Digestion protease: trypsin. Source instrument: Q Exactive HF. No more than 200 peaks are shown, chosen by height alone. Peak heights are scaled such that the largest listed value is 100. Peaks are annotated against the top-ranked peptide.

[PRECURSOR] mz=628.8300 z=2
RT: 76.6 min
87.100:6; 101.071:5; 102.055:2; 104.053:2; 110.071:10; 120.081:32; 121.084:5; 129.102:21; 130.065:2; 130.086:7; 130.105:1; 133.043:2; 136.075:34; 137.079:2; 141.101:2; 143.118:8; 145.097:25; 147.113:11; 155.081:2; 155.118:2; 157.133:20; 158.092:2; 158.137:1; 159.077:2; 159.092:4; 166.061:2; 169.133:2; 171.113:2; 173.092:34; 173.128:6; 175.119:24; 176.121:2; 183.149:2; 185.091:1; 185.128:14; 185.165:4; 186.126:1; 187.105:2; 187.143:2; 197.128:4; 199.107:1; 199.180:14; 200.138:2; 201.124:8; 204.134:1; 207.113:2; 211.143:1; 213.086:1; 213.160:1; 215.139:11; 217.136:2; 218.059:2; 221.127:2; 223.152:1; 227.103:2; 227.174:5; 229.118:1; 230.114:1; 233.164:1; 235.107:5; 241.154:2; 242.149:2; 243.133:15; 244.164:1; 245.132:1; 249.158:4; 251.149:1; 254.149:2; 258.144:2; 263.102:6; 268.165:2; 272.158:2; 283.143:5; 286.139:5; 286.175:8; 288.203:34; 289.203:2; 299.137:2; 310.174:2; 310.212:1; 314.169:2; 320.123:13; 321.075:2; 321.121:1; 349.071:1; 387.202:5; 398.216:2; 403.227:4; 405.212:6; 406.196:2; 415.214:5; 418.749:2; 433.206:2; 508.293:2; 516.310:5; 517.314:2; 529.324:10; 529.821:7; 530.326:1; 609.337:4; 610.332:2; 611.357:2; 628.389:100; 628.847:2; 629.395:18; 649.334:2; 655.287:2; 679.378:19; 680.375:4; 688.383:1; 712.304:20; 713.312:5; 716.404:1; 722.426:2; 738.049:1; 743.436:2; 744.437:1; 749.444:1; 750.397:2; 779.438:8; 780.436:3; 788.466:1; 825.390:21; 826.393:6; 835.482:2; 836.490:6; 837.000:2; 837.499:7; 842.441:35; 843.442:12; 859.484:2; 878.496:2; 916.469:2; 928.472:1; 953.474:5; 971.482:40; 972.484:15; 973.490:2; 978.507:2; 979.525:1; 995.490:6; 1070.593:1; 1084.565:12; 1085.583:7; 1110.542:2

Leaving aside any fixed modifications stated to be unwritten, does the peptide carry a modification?
No, nothing to report.

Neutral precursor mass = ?
By the relation M = (m/z − 1.00728) × 2, M is 1255.645 Da.

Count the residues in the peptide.
Length: 10 residues.

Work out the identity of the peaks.
175.119 -> y1 | 288.203 -> y2 | 403.227 -> y3 | 516.310 -> y4 | 679.378 -> y5 | 842.441 -> y6 | 971.482 -> y7 | 1084.565 -> y8 | 173.092 -> b2 | 286.175 -> b3 | 415.214 -> b4 | 158.092 -> y1-NH3 | 953.474 -> y7-H2O | 155.081 -> b2-H2O | 268.165 -> b3-H2O | 145.097 -> a2 | 157.133 -> internal AI-CO | 185.128 -> internal AI | 201.124 -> internal LD-CO | 215.139 -> internal IE-CO | 229.118 -> internal LD | 243.133 -> internal IE | 314.169 -> internal AIE | 406.196 -> internal IEY | 102.055 -> imm E | 136.075 -> imm Y | 137.079 -> imm Y isotope | 158.137 -> internal AI-CO isotope | 176.121 -> y1 isotope | 289.203 -> y2 isotope | 517.314 -> y4 isotope | 680.375 -> y5 isotope | 843.442 -> y6 isotope | 972.484 -> y7 isotope | 973.490 -> y7 2nd isotope

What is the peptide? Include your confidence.
TAIEYYLDLR
P(correct): 99%